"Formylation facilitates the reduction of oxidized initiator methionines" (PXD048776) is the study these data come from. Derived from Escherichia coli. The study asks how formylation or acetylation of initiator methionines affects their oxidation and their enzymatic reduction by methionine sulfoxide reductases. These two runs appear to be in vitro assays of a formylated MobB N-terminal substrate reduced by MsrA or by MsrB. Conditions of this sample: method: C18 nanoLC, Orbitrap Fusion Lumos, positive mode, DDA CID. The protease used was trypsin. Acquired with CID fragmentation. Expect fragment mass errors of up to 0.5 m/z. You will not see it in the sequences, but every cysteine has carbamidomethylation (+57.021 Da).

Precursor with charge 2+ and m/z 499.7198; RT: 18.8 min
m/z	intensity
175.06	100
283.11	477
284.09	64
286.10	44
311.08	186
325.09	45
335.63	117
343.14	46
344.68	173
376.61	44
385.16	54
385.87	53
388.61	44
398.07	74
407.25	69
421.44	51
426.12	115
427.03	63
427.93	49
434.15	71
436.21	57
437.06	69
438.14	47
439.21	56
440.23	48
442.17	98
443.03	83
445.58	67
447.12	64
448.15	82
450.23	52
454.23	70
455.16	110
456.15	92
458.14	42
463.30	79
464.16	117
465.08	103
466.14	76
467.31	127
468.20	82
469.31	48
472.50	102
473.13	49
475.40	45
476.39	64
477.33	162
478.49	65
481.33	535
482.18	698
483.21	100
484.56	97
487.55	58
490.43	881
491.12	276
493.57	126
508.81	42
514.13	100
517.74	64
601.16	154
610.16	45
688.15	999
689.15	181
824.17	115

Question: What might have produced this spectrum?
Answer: FYSSSHDR
Match confidence: 99%
Next best: nothing close

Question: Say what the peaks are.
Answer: 175.06 -> y1, 514.13 -> y4, 601.16 -> y5, 688.15 -> y6, 344.68 -> y6²⁺, 426.12 -> y7²⁺, 311.08 -> b2, 398.07 -> b3, 824.17 -> b7, 283.11 -> a2, 490.43 -> parent-H2O²⁺, 689.15 -> y6 M+1

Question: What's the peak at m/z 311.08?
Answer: Ion b2 is the peak at m/z 311.08: the first 2 residues (FY), charge 1+.

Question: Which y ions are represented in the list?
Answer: y1, y4, y5, y6 and y7.

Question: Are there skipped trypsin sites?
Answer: No missed sites.

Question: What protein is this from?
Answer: Adenylate cyclase (cyaA, Q8XAP1), residues 786 to 793.